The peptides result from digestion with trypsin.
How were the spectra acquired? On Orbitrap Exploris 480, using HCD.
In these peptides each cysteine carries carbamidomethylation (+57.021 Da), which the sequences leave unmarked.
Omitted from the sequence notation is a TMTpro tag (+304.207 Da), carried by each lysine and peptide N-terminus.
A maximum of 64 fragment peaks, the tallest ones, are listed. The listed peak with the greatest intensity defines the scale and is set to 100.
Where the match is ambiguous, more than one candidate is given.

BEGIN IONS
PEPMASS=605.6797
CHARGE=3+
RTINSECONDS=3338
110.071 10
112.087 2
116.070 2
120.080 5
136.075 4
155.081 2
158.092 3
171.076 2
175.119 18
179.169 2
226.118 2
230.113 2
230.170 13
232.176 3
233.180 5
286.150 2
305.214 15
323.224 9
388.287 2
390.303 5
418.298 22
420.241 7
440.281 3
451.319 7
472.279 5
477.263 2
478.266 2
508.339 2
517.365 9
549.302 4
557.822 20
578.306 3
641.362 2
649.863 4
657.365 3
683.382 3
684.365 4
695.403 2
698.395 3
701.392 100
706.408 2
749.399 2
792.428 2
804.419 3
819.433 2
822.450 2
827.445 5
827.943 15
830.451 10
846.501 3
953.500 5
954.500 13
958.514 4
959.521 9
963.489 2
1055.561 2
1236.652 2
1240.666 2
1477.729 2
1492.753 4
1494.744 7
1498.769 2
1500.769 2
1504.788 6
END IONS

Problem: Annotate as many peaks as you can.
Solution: {"y1": 175.119, "y6": 701.392, "y8": 963.489, "y9++": 698.395, "b1": 420.241, "b4++": 557.822, "b6++": 649.863, "b7++": 706.408, "y1-NH3": 158.092, "y2-NH3": 286.150, "y6-H2O": 683.382, "y6-NH3": 684.365, "int(TQ)": 230.113, "int(KFD)": 695.403, "R-NH3 immonium": 112.087, "F immonium": 120.080, "whole tag": 305.214}

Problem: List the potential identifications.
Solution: N[Deamidated]KFDPSLTQR
How sure: 99%

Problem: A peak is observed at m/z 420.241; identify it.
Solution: m/z 420.241, ion b1, the first residue (N), charge 1+.

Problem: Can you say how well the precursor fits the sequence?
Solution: The theoretical value, m/z 605.6801, yields a relative error of -0.6 ppm.

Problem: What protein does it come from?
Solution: Alpha-2-antiplasmin (SERPINF2, P08697), residues 243 to 252.

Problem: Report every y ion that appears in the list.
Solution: y1, y6, y8 and y9.